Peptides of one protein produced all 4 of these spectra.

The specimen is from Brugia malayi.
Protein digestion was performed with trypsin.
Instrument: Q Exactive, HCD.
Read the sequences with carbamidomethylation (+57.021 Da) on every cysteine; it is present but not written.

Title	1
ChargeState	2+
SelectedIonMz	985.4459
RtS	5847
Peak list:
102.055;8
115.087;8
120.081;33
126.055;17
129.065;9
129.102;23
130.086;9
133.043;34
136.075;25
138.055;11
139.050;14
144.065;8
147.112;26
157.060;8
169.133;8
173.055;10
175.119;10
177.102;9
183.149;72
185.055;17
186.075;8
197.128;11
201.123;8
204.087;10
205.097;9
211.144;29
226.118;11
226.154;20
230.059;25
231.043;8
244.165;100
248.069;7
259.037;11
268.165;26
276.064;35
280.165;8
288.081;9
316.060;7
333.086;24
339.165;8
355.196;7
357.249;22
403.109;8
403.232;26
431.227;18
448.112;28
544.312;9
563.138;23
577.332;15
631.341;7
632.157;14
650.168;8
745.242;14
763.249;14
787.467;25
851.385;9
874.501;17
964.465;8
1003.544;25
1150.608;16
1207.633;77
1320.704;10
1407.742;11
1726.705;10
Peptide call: CDGDDSIGFESPIGYIPK - 99%
Ion assignments: 102.055 [E immonium]; 120.081 [F immonium]; 129.102 [y1-H2O]; 130.086 [y1-NH3]; 133.043 [a1]; 136.075 [Y immonium]; 147.112 [y1]; 173.055 [internal-DG]; 177.102 [internal-GF-CO]; 183.149 [internal-PI-CO]; 201.123 [internal-SI]; 205.097 [internal-GF]; 211.144 [internal-PI]; 226.154 [y2-H2O]; 244.165 [y2]; 248.069 [a2]; 268.165 [internal-PIG]; 276.064 [b2]; 288.081 [internal-DGD]; 333.086 [b3]; 355.196 [internal-SPIG]; 357.249 [y3]; 403.109 [internal-DGDD]; 431.227 [internal-PIGY]; 448.112 [b4]; 544.312 [internal-PIGYI]; 563.138 [b5]; 577.332 [y5]; 632.157 [b6-H2O]; 650.168 [b6]; 745.242 [b7-H2O]; 763.249 [b7]; 787.467 [y7]; 874.501 [y8]; 1003.544 [y9]; 1150.608 [y10]; 1207.633 [y11]; 1320.704 [y12]; 1407.742 [y13]; 1726.705 [b16]

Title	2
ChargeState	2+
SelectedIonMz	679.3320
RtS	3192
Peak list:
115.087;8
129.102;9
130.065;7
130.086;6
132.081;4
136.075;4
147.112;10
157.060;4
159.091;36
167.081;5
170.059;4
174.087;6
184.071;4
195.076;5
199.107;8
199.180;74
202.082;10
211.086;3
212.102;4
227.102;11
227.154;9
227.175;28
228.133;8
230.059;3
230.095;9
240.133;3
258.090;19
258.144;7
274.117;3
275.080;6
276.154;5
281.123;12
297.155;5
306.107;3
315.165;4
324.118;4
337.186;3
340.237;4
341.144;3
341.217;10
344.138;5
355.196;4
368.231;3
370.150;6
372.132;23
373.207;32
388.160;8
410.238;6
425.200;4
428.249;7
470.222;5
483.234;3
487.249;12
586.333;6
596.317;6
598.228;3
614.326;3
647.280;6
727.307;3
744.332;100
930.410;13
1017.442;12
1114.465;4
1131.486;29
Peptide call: IINSWPCNPEK - 99%
Ion assignments: 129.102 [y1-H2O]; 130.086 [y1-NH3]; 147.112 [y1]; 159.091 [W immonium]; 174.087 [internal-NS-CO]; 184.071 [internal-NS-H2O]; 199.107 [internal-PE-CO]; 199.180 [a2]; 202.082 [internal-NS]; 212.102 [internal-NP]; 227.102 [internal-PE]; 227.175 [b2]; 228.133 [internal-IN]; 230.095 [internal-PC-CO]; 258.090 [internal-PC]; 258.144 [y2-H2O]; 274.117 [internal-SW]; 275.080 [internal-CN]; 276.154 [y2]; 297.155 [internal-INS-H2O]; 315.165 [internal-INS]; 341.144 [internal-NPE]; 341.217 [b3]; 355.196 [y3-H2O]; 370.150 [internal-NSW-H2O]; 372.132 [internal-PCN]; 373.207 [y3]; 388.160 [internal-NSW]; 410.238 [b4-H2O]; 428.249 [b4]; 470.222 [y4-NH3]; 487.249 [y4]; 586.333 [a5]; 596.317 [b5-H2O]; 598.228 [internal-PCNPE]; 614.326 [b5]; 647.280 [y5]; 727.307 [y6-NH3]; 744.332 [y6]; 930.410 [y7]; 1017.442 [y8]; 1114.465 [y9-NH3]; 1131.486 [y9]

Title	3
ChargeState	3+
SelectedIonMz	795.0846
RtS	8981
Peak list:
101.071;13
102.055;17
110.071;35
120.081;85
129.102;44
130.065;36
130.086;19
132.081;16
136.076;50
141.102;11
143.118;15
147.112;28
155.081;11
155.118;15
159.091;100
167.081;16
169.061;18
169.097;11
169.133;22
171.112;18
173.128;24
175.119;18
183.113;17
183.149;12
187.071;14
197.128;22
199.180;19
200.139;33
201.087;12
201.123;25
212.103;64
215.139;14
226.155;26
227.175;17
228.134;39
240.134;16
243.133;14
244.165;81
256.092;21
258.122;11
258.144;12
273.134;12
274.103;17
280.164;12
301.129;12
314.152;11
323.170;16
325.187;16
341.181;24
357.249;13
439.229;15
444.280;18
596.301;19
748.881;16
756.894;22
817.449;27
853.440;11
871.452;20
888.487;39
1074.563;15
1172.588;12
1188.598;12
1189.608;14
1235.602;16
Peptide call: EGSINLSGLPNINWAELMSLPK - 99%
Ion assignments: 102.055 [a1]; 129.102 [y1-H2O]; 130.086 [y1-NH3]; 147.112 [y1]; 159.091 [W immonium]; 169.061 [b2-H2O]; 187.071 [b2]; 226.155 [y2-H2O]; 240.134 [internal-GSI-H2O]; 244.165 [y2]; 256.092 [b3-H2O]; 258.144 [internal-GSI]; 274.103 [b3]; 325.187 [internal-LPN]; 357.249 [y3]; 439.229 [internal-PNIN]; 444.280 [y4]; 596.301 [b6-H2O]; 756.894 [y13(2+)]; 817.449 [y7]; 853.440 [b9-H2O]; 871.452 [b9]; 888.487 [y8]; 1074.563 [y9]; 1188.598 [y10]; 1189.608 [y10 13C]

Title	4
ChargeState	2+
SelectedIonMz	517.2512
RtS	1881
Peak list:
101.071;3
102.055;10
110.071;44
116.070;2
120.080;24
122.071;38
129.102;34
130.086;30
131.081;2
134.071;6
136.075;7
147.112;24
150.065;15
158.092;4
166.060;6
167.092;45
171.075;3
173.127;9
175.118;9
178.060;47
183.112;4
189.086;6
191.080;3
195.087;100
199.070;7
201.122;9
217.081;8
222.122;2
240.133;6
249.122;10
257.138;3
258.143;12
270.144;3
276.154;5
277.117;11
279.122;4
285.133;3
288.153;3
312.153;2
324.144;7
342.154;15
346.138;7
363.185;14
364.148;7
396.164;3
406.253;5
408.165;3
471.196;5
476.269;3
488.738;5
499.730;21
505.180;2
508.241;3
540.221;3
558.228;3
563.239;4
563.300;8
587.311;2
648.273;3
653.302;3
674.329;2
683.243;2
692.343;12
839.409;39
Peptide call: GHFESLSEK - 99%
Ion assignments: 102.055 [E immonium]; 110.071 [H immonium]; 120.080 [F immonium]; 129.102 [y1-H2O]; 130.086 [y1-NH3]; 147.112 [y1]; 167.092 [a2]; 173.127 [internal-SL-CO]; 183.112 [internal-SL-H2O]; 189.086 [internal-ES-CO]; 195.087 [b2]; 199.070 [internal-ES-H2O]; 201.122 [internal-SL]; 217.081 [internal-ES]; 249.122 [internal-FE-CO]; 257.138 [internal-HF-CO]; 258.143 [y2-H2O]; 270.144 [internal-SLS-H2O]; 276.154 [y2]; 277.117 [internal-FE]; 285.133 [internal-HF]; 288.153 [internal-SLS]; 324.144 [b3-H2O]; 342.154 [b3]; 346.138 [internal-FES-H2O]; 363.185 [y3]; 364.148 [internal-FES]; 471.196 [b4]; 476.269 [y4]; 488.738 [y8(2+)]; 508.241 [p-H2O(2+)]; 540.221 [b5-H2O]; 558.228 [b5]; 563.300 [y5]; 653.302 [b6-H2O]; 674.329 [y6-H2O]; 692.343 [y6]; 839.409 [y7]

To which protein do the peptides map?
Phosphoenolpyruvate carboxykinase [GTP] (bma-pck-1, A0A0J9XT10).

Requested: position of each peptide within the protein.
GHFESLSEK (85-93), IINSWPCNPEK (276-286), CDGDDSIGFESPIGYIPK (614-631), EGSINLSGLPNINWAELMSLPK (632-653).

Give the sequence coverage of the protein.
The peptides cover 60 of the 694 residues, i.e. 9%.